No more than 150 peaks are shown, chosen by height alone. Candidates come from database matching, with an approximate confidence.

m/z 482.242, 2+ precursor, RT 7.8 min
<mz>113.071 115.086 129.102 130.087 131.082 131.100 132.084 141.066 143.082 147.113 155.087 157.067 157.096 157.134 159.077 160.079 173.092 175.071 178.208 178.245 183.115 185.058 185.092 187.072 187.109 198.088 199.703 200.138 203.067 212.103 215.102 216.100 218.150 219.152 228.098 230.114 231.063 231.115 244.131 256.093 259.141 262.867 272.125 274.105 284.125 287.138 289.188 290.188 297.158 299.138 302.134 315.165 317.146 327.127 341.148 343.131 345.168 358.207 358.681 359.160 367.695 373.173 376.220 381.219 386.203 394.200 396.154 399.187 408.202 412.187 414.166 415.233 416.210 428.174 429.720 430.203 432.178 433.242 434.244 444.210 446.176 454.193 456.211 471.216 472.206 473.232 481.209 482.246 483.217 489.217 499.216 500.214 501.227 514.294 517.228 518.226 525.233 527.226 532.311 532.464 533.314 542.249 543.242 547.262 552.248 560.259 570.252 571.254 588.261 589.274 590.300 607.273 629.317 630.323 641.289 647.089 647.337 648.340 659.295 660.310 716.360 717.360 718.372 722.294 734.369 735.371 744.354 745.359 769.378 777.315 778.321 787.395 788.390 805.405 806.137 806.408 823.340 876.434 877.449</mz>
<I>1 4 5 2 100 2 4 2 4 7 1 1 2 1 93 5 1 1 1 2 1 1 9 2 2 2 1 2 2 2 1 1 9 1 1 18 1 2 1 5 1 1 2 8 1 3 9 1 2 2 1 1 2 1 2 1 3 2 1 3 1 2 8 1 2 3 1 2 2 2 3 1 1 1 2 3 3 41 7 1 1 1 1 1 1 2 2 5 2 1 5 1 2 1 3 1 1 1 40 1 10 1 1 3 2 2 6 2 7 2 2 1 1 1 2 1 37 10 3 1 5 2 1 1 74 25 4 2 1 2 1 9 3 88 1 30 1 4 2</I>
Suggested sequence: SAASDVGSAAK
Conf.: almost certain
Monoisotopic mass: 962.4669 Da
Matched intensity: 84%
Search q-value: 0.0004
Protein: Uncharacterized protein (I4F81_003663, A0ACC3BST7)
Neutral mass: 962.469 Da
Peak identities: 115.086 internal-AA-28, 129.102 y1-18, 130.087 y1-17, 131.082 a2, 132.084 a2 13C, 141.066 b2-18, 143.082 internal-AA, 147.113 y1, 157.096 internal-VG, 159.077 b2, 160.079 b2 13C, 175.071 internal-SD-28, 185.058 internal-SD-18, 187.109 internal-DV-28, 198.088 internal-GSA-18, 200.138 y2-18, 203.067 internal-SD, 212.103 b3-18, 215.102 internal-DV, 216.100 internal-GSA, 218.150 y2, 219.152 y2 13C, 230.114 b3, 231.115 b3 13C, 244.131 internal-VGS, 256.093 internal-ASD-18, 272.125 internal-DVG, 274.105 internal-ASD, 284.125 internal-SDV-18, 287.138 internal-GSAA, 289.188 y3, 290.188 y3 13C, 299.138 b4-18, 302.134 internal-SDV, 315.165 y7-18^2, 317.146 b4, 358.207 y4-18, 358.681 y8-18^2, 373.173 internal-ASDV, 376.220 y4, 394.200 y9-18^2, 414.166 b5-18, 415.233 y5-18, 416.210 y5-17, 429.720 y10-18^2, 432.178 b5, 433.242 y5, 434.244 y5 13C, 473.232 precursor-18^2, 532.311 y6, 533.314 y6 13C, 570.252 b7-18, 571.254 b7-18 13C, 588.261 b7, 647.337 y7, 648.340 y7 13C, 716.360 y8-18, 717.360 y8-18 13C, 734.369 y8, 735.371 y8 13C, 787.395 y9-18, 805.405 y9, 806.408 y9 13C

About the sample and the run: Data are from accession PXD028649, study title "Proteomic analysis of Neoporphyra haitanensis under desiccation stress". The origin of the sample is Pyropia haitanensis. Conditions of this sample: material: thalli; treatment: hydrated (control). The digest was prepared with trypsin. Instrument: Orbitrap Fusion Lumos, HCD.